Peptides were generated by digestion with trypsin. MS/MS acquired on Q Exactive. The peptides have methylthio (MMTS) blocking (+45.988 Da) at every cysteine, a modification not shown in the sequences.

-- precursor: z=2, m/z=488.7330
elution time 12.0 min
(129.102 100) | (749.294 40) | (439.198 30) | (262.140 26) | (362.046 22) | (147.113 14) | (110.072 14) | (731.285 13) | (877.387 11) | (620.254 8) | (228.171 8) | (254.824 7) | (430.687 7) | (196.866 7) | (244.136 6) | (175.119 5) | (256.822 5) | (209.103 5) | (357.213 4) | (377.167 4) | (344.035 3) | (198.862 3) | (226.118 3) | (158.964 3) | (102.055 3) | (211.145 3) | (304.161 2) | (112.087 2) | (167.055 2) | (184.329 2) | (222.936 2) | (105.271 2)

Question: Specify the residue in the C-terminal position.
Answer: K, that is, lysine.

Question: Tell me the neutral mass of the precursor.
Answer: Subtract 1.00728 from the m/z and multiply the result by 2: 975.451 Da.

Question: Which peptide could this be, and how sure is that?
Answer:
1) VKENEDDK (0.99)

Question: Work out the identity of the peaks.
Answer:
m/z 102.055: Imm-E
m/z 129.102: y1-H2O
m/z 147.113: y1
m/z 211.145: b2-NH3
m/z 228.171: b2
m/z 262.140: y2
m/z 357.213: b3
m/z 377.167: y3
m/z 430.687: y7-NH3++
m/z 439.198: y7++
m/z 620.254: y5
m/z 731.285: y6-H2O
m/z 749.294: y6
m/z 877.387: y7

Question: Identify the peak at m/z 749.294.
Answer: Identity of m/z 749.294: y6 - the last 6 residues (ENEDDK), charge 1+.

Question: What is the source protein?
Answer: Endoplasmin (HSP90B1, P08110), residues 700 to 707; number of other genes with the same peptide: 2.